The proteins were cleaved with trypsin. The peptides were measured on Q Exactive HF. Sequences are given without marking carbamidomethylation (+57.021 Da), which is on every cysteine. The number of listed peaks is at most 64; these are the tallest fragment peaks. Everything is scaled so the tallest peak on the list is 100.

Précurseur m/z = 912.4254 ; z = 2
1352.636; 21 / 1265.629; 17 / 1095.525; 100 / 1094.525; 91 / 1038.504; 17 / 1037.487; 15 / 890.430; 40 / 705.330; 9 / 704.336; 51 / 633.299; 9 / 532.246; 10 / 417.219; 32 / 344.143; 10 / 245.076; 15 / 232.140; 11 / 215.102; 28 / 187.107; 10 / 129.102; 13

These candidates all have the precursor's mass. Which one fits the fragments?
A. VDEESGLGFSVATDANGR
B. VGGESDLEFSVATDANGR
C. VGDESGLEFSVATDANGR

Option A, VDEESGLGFSVATDANGR.

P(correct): 98%
Fragment annotation: {"a2": 187.107, "b2": 215.102, "y2": 232.140, "int DE": 245.076, "b3": 344.143, "y4": 417.219, "y5": 532.246, "y6": 633.299, "y7": 704.336, "y9": 890.430, "y10": 1037.487, "y11": 1094.525, "y11 13C": 1095.525}